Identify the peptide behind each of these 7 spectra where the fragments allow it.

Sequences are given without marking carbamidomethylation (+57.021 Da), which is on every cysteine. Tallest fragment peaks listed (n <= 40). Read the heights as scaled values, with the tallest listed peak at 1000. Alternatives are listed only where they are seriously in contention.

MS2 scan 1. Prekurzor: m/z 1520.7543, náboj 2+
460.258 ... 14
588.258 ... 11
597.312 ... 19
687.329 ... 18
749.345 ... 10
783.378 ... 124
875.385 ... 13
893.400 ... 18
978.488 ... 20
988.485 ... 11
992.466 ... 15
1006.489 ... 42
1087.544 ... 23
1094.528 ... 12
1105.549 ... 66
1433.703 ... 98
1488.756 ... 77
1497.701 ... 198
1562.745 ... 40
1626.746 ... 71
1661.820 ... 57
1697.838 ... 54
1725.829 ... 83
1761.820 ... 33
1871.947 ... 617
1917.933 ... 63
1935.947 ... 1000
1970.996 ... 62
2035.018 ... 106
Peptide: YAAISQDSGLVPIVEPEIM[Oxidation]LDGEHGIDR
Confidence: highly likely
Alternative assignments: none
Assigned peaks:
460.258 ... 14 "y4+"
588.258 ... 11 "unknown"
597.312 ... 19 "y5+"
687.329 ... 18 "unknown"
749.345 ... 10 "b7+"
783.378 ... 124 "y7+"
875.385 ... 13 "b9-H2O+"
893.400 ... 18 "b9+"
978.488 ... 20 "a10+"
988.485 ... 11 "b10-H2O+"
992.466 ... 15 "unknown"
1006.489 ... 42 "b10+"
1087.544 ... 23 "b11-H2O+"
1094.528 ... 12 "y10-CH4SO+"
1105.549 ... 66 "b11+"
1433.703 ... 98 "b27++"
1488.756 ... 77 "p-CH4SO++"
1497.701 ... 198 "y13+"
1562.745 ... 40 "y14-CH4SO+"
1626.746 ... 71 "y14+"
1661.820 ... 57 "y15-CH4SO+"
1697.838 ... 54 "unknown"
1725.829 ... 83 "y15+"
1761.820 ... 33 "unknown"
1871.947 ... 617 "y17-CH4SO+"
1917.933 ... 63 "y17-H2O+"
1935.947 ... 1000 "y17+"
1970.996 ... 62 "unknown"
2035.018 ... 106 "y18+"

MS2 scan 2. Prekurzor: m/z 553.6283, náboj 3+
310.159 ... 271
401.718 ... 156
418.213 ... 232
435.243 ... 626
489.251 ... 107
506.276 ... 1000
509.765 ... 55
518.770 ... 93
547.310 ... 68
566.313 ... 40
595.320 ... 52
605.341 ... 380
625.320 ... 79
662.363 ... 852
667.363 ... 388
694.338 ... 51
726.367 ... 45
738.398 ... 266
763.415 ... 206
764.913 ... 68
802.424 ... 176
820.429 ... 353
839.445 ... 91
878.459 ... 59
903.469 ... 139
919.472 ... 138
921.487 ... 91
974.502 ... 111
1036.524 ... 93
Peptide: ATHIMIATGTGVAPYR
Confidence: almost certain
Alternative assignments: none
Assigned peaks:
310.159 ... 271 "unknown"
401.718 ... 156 "y8-H2O++"
418.213 ... 232 "y3-NH3+"
435.243 ... 626 "y3+"
489.251 ... 107 "y4-NH3+"
506.276 ... 1000 "y4+"
509.765 ... 55 "unknown"
518.770 ... 93 "b11-H2O++"
547.310 ... 68 "unknown"
566.313 ... 40 "unknown"
595.320 ... 52 "unknown"
605.341 ... 380 "y5+"
625.320 ... 79 "unknown"
662.363 ... 852 "y6+"
667.363 ... 388 "b6+"
694.338 ... 51 "unknown"
726.367 ... 45 "unknown"
738.398 ... 266 "b7+"
763.415 ... 206 "y7+"
764.913 ... 68 "unknown"
802.424 ... 176 "y8-H2O+"
820.429 ... 353 "y8+"
839.445 ... 91 "b8+"
878.459 ... 59 "b9-H2O+"
903.469 ... 139 "y9-H2O+"
919.472 ... 138 "unknown"
921.487 ... 91 "y9+"
974.502 ... 111 "y10-H2O+"
1036.524 ... 93 "b11-H2O+"

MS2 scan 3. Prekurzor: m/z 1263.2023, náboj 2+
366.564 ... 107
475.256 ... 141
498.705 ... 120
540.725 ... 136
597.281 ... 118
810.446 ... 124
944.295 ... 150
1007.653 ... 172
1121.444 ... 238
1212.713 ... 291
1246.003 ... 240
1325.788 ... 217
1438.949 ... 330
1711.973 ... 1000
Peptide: VLSGESGAIADSLILNAAAALLVSNR
Confidence: about even
Alternative assignments: none
Assigned peaks:
366.564 ... 107 "unknown"
475.256 ... 141 "y4+"
498.705 ... 120 "unknown"
540.725 ... 136 "unknown"
597.281 ... 118 "unknown"
810.446 ... 124 "unknown"
944.295 ... 150 "unknown"
1007.653 ... 172 "unknown"
1121.444 ... 238 "unknown"
1212.713 ... 291 "y12+"
1246.003 ... 240 "unknown"
1325.788 ... 217 "y13+"
1438.949 ... 330 "unknown"
1711.973 ... 1000 "y17+"

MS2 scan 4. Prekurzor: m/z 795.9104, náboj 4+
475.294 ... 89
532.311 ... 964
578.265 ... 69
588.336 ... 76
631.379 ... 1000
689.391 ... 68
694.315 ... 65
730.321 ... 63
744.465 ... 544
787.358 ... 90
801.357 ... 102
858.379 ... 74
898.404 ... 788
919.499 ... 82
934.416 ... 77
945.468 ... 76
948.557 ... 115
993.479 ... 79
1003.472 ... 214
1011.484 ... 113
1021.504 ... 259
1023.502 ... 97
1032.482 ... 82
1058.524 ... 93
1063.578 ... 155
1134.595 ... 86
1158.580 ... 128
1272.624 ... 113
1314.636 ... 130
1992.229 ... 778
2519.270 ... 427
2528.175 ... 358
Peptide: IIYGGSVNGGNSAELAKEEDIDGFLVGGASLK
Confidence: about even
Alternative assignments: none
Assigned peaks:
475.294 ... 89 "y5+"
532.311 ... 964 "y6+"
578.265 ... 69 "unknown"
588.336 ... 76 "unknown"
631.379 ... 1000 "y7+"
689.391 ... 68 "unknown"
694.315 ... 65 "unknown"
730.321 ... 63 "unknown"
744.465 ... 544 "y8+"
787.358 ... 90 "unknown"
801.357 ... 102 "unknown"
858.379 ... 74 "unknown"
898.404 ... 788 "unknown"
919.499 ... 82 "unknown"
934.416 ... 77 "unknown"
945.468 ... 76 "b19++"
948.557 ... 115 "y10+"
993.479 ... 79 "unknown"
1003.472 ... 214 "unknown"
1011.484 ... 113 "unknown"
1021.504 ... 259 "unknown"
1023.502 ... 97 "unknown"
1032.482 ... 82 "unknown"
1058.524 ... 93 "unknown"
1063.578 ... 155 "y11+"
1134.595 ... 86 "unknown"
1158.580 ... 128 "unknown"
1272.624 ... 113 "unknown"
1314.636 ... 130 "unknown"
1992.229 ... 778 "unknown"
2519.270 ... 427 "unknown"
2528.175 ... 358 "unknown"

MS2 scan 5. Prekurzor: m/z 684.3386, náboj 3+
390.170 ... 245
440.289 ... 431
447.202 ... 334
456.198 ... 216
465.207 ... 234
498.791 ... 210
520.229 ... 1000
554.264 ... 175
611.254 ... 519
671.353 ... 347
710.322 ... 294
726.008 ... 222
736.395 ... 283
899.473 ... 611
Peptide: RDHSDVSNQLYANYAIGK
Confidence: highly likely
Alternative assignments: none
Assigned peaks:
390.170 ... 245 "b7-H2O++"
440.289 ... 431 "unknown"
447.202 ... 334 "b8-H2O++"
456.198 ... 216 "b8++"
465.207 ... 234 "unknown"
498.791 ... 210 "unknown"
520.229 ... 1000 "b9++"
554.264 ... 175 "unknown"
611.254 ... 519 "b5+"
671.353 ... 347 "y12++"
710.322 ... 294 "b6+"
726.008 ... 222 "unknown"
736.395 ... 283 "y7+"
899.473 ... 611 "y8+"

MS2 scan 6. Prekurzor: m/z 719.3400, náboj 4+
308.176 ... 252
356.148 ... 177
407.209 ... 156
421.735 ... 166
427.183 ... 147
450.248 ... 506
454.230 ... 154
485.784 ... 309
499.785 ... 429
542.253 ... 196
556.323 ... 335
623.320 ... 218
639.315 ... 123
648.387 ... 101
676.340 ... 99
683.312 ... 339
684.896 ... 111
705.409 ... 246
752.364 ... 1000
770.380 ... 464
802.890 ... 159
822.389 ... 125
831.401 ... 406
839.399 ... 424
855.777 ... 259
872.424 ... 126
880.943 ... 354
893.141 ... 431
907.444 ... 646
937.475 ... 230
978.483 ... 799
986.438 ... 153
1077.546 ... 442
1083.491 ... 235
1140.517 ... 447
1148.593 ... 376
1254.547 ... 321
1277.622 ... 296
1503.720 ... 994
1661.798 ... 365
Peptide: TFNEALDTTQTVIWNGPM[Oxidation]GVFEMEK
Confidence: highly likely
Alternative assignments: none
Assigned peaks:
308.176 ... 252 "unknown"
356.148 ... 177 "unknown"
407.209 ... 156 "unknown"
421.735 ... 166 "unknown"
427.183 ... 147 "unknown"
450.248 ... 506 "unknown"
454.230 ... 154 "unknown"
485.784 ... 309 "unknown"
499.785 ... 429 "unknown"
542.253 ... 196 "y9++"
556.323 ... 335 "unknown"
623.320 ... 218 "unknown"
639.315 ... 123 "unknown"
648.387 ... 101 "unknown"
676.340 ... 99 "b6+"
683.312 ... 339 "y5+"
684.896 ... 111 "unknown"
705.409 ... 246 "unknown"
752.364 ... 1000 "unknown"
770.380 ... 464 "unknown"
802.890 ... 159 "unknown"
822.389 ... 125 "y7-NH3+"
831.401 ... 406 "unknown"
839.399 ... 424 "y7+"
855.777 ... 259 "unknown"
872.424 ... 126 "unknown"
880.943 ... 354 "unknown"
893.141 ... 431 "unknown"
907.444 ... 646 "unknown"
937.475 ... 230 "unknown"
978.483 ... 799 "unknown"
986.438 ... 153 "y8+"
1077.546 ... 442 "unknown"
1083.491 ... 235 "y9+"
1140.517 ... 447 "y10+"
1148.593 ... 376 "unknown"
1254.547 ... 321 "y11+"
1277.622 ... 296 "unknown"
1503.720 ... 994 "unknown"
1661.798 ... 365 "unknown"

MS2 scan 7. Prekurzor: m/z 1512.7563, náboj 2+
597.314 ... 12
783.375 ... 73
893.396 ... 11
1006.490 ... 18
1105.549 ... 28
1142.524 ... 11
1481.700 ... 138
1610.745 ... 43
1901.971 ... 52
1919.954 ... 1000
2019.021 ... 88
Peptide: YAAISQDSGLVPIVEPEIMLDGEHGIDR
Confidence: highly likely
Alternative assignments: none
Assigned peaks:
597.314 ... 12 "y5+"
783.375 ... 73 "y7+"
893.396 ... 11 "b9+"
1006.490 ... 18 "b10+"
1105.549 ... 28 "b11+"
1142.524 ... 11 "y10+"
1481.700 ... 138 "y13+"
1610.745 ... 43 "y14+"
1901.971 ... 52 "unknown"
1919.954 ... 1000 "y17+"
2019.021 ... 88 "y18+"

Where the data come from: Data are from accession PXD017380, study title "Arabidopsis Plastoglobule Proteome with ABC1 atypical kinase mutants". Organism(s): Arabidopsis thaliana. The study asks how loss of ABC1 atypical kinases changes the protein composition of chloroplast plastoglobules and thylakoids in Arabidopsis. Wild type and null mutants abc1k1, abc1k3 and abc1k6 were grown on soil, and plastoglobule and thylakoid proteins were separated on two gels (biological replicates). Each lane was cut into gel slices and analysed by label-free LC-MS/MS. The digest was prepared with trypsin. What were the spectra measured on? Q Exactive.